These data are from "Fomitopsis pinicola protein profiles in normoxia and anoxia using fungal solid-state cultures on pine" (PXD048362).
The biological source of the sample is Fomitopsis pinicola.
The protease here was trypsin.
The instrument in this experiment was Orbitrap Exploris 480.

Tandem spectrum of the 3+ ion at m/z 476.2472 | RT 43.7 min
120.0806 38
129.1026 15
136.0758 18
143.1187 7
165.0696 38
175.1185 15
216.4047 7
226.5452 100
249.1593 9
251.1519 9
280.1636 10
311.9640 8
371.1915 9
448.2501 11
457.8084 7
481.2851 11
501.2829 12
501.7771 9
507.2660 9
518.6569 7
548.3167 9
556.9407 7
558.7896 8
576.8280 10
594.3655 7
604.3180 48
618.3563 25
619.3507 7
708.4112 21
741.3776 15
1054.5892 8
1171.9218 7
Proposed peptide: M(ox)QPSLLHPFNAR [high]
Modified residues: oxidation on M1
Elemental formula: C63H99N19O17S
Calculated monoisotopic mass: 1425.7187 Da
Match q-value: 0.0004
From protein: Argonaute-like protein (FOMPIDRAFT_1023402, S8ECS4)
Observed mass: 1425.720 Da
Order not fixed by the main ion series: M1-L6, F9-A11
Peak labels: 120.0806 = imm. F, 175.1185 = y1, 371.1915 = y6++, 507.2660 = y4, 548.3167 = PSLLH internal, 604.3180 = y5, 741.3776 = y6
Apparently also in the isolation window: GVRPAINVGLSVSR (3+), giving 448.2501 = y4, 481.2851 = b5, 618.3563 = y6, 708.4112 = b7